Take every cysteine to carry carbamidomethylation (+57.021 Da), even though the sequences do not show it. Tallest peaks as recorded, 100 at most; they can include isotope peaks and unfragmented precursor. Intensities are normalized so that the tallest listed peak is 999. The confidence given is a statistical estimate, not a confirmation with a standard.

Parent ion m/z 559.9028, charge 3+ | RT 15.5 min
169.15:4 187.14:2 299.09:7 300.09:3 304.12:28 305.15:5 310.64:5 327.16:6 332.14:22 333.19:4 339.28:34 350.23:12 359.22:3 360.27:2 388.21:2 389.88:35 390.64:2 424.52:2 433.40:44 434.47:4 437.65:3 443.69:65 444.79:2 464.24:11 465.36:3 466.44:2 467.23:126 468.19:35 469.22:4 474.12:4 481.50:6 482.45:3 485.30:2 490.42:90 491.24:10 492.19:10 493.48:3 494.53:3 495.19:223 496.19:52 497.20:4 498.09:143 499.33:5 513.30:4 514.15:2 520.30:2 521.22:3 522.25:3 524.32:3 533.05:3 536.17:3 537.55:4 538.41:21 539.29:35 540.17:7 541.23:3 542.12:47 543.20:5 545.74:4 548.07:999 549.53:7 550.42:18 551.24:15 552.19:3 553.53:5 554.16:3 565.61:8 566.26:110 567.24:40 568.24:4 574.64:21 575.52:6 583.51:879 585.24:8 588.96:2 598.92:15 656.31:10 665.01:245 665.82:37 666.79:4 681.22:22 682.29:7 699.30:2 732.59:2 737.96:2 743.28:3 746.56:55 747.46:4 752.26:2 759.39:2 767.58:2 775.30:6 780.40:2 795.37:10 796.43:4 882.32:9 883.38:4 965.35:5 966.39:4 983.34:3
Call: EGYYADNSTGRCER
Probability: 99%
Formula: C67H100N22O27S
Theoretical neutral mass: 1676.6849 Da
Bond coverage: 9 of 13
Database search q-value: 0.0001
Measured neutral mass: 1676.687 Da
Marked peaks:
304.12 → y2
339.28 → y5(2+)
389.88 → y6(2+)
433.40 → y7(2+)
490.42 → y8(2+)
548.07 → y9(2+)
583.51 → y10(2+)
665.01 → y11(2+)
443.69 → y11(3+)
746.56 → y12(2+)
498.09 → y12(3+)
332.14 → b3-H2O
495.19 → b4-H2O
566.26 → b5-H2O
681.22 → b6-H2O
496.19 → b4-H2O M+1
567.24 → b5-H2O M+1
682.29 → b6-H2O M+1

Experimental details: Experimental condition: run type: standard; material: synthetic tryptic peptide pool. Acquired on Orbitrap Fusion ETD with CID. Fragment tolerance: 0.5 m/z. Origin: chemical peptide synthesis.